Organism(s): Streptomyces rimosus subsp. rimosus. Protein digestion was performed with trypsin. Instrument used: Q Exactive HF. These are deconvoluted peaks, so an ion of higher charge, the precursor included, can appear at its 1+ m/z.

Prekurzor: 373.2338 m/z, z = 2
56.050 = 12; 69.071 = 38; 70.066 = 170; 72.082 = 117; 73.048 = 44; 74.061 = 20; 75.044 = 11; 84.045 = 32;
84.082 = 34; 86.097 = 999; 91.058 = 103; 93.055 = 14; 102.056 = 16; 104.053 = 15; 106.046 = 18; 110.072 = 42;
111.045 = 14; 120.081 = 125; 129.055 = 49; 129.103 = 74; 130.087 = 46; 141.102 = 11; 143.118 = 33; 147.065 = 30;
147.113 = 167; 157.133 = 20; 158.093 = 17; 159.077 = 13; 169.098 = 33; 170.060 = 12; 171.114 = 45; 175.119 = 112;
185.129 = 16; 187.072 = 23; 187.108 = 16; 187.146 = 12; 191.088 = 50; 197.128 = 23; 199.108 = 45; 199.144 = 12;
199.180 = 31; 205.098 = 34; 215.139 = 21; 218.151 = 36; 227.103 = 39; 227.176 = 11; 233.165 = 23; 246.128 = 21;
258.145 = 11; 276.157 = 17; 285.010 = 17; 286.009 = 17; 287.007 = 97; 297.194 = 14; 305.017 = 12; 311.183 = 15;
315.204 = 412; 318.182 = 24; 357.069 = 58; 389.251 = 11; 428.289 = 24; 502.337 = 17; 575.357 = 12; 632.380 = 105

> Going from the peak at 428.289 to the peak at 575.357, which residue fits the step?
The residue mass of phenylalanine (F) is 147.068, which matches the gap of 147.068.

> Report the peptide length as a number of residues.
7 residues long.

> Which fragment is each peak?
y1 +K 147.113; y2 +A 218.151; y3 +P 315.204; y4 +L 428.289; y5 +F 575.357; y6 +G 632.380; b2 +IG 171.114; b3 +F 318.182; y1-H2O 129.103; y1-NH3 130.087; y3-H2O 297.194; a2 143.118; internal PA-CO 141.102; internal PA 169.098; internal GF 205.098; imm P 70.066; imm K-NH3 84.082; imm L/I 86.097; imm F 120.081

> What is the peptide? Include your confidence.
IGFLPAK, probability 0.99

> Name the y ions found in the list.
y1, y2, y3, y4, y5 and y6.